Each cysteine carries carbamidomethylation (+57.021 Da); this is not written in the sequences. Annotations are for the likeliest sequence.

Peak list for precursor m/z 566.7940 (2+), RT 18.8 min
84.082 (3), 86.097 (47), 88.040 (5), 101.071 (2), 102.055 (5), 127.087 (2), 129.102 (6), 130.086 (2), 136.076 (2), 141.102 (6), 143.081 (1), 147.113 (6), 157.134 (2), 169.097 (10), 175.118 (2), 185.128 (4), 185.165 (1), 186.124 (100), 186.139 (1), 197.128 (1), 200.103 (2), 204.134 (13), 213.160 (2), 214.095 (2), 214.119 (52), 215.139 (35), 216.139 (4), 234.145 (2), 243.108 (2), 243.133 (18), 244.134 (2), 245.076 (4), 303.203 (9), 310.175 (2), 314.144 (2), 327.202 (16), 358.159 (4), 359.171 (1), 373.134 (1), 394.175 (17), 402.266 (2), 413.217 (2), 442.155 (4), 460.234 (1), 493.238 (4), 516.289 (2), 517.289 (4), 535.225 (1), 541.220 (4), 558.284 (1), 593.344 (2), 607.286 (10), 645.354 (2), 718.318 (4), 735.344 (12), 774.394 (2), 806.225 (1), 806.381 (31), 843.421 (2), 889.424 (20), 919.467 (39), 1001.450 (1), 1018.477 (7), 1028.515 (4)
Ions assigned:
y(1): 147.113
y(2): 234.145
y(3): 394.175
y(4): 493.238
y(5): 607.286
y(6): 735.344
y(7): 806.381
y(8): 919.467
y(8)²⁺: 460.234
b(2): 214.119
b(3): 327.202
y(1)-H2O: 129.102
y(1)-NH3: 130.086
y(6)-NH3: 718.318
y(6)-H2O²⁺: 359.171
b(3)-NH3: 310.175
a(2): 186.124
precursor-NH3²⁺: 558.284
int LA-CO: 157.134
int LA: 185.128
int VL-CO: 185.165
int AQ: 200.103
int VL: 213.160
int QN: 243.108
int AQN: 314.144
int AQNV: 413.217
immonium K-NH3: 84.082
immonium L/I: 86.097
immonium Q: 101.071
Top candidate: NVLAQNVCSK (secure)
Mods: only the fixed ones
Elemental formula: C46H81N15O16S
Theoretical neutral mass: 1131.5706 Da
Error: +2.5 ppm
Intensity explained: 67%
Cleavages seen: 8 of 9
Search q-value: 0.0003
Protein match: Bleomycin hydrolase (PSYICH_LOCUS9097, A0A9P0CQS6)
Protein positions: 29-38
Observed mass: 1131.573 Da

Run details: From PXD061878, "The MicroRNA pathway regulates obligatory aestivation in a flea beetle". The sample was prepared from Psylliodes chrysocephalus. The study asks whether the microRNA pathway regulates obligatory summer dormancy (aestivation) in the cabbage stem flea beetle. Female adults fed dsRNA against Dicer-1 and Drosha, or control dsRNA against GFP, were sampled before aestivation (5 days) and during aestivation (15 days), with controls also at 30 days. Whole-body proteomes were compared by label-free quantification. Conditions of this sample: material: whole body, adult females (pool of 4). Peptides were produced with trypsin as the protease. Instrument and fragmentation method: Q Exactive, HCD.